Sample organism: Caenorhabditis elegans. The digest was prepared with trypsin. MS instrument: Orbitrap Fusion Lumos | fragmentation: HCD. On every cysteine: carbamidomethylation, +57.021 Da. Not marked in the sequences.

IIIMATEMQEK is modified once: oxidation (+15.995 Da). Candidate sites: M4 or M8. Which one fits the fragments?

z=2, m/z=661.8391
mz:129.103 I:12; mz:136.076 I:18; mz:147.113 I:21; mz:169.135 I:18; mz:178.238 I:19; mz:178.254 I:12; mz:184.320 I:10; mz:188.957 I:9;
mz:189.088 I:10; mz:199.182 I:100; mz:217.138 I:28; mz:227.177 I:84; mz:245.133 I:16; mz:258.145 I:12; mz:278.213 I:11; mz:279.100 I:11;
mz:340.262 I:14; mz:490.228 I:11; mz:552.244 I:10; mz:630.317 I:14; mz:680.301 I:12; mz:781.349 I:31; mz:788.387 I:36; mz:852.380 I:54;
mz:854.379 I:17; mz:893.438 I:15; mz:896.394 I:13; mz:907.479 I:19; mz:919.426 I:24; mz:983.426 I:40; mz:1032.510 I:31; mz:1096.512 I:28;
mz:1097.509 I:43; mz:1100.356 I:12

The assignment to M8 agrees with y5 at 680.301, y6 at 781.349 and y7 at 852.380, while the assignment to M4 does not. The site of modification is M8; the peptide is IIIMATEM[+15.9949]QEK.

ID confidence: near certain
Marked peaks: y1-18 = 129.103, y1 = 147.113, a2 = 199.182, int(IM-28) = 217.138, b2 = 227.177, int(IM) = 245.133, y2-18 = 258.145, b3 = 340.262, y5 = 680.301, y6 = 781.349, y7-64 = 788.387, y7 = 852.380, y8-64 = 919.426, y8 = 983.426, y9-64 = 1032.510, y9 = 1096.512